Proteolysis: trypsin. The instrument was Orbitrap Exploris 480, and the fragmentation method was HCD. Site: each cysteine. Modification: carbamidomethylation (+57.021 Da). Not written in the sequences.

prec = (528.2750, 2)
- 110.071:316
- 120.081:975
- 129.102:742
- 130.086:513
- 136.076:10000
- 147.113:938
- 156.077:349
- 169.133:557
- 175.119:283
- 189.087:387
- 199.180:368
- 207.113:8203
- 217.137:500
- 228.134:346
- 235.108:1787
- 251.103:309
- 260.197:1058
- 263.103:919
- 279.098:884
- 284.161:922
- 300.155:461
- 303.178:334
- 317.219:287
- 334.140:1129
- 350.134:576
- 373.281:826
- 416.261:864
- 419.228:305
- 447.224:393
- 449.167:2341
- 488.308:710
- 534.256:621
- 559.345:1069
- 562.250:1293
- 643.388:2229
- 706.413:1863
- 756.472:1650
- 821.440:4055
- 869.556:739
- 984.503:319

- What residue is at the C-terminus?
  Lysine (K)

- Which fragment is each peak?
  147.113 [y(1)+ +K], 260.197 [y(2)+ +L], 373.281 [y(3)+ +L], 488.308 [y(4)+ +D], 559.345 [y(5)+ +A], 706.413 [y(6)+ +F], 821.440 [y(7)+ +D], 984.503 [y(8)+ +Y], 235.108 [b(2)+ +AY], 350.134 [b(3)+ +D], 129.102 [y(1)-H2O+], 130.086 [y(1)-NH3+], 207.113 [a(2)+], 251.103 [internal YD-CO], 263.103 [internal DF], 279.098 [internal YD], 300.155 [internal ADL], 334.140 [internal DFA], 447.224 [internal FADL], 449.167 [internal DFAD], 120.081 [F immonium], 136.076 [Y immonium]

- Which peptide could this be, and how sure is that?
  1. AYDFADLLK (99%)

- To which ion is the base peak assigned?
  m/z: 136.076 | Ion: Y immonium | Description: the immonium ion of tyrosine

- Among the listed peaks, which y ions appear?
  y1, y2, y3, y4, y5, y6, y7 and y8.

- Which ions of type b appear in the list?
  b2 and b3.

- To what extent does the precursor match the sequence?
  Calculated m/z 528.2740 implies an error of +1.8 ppm.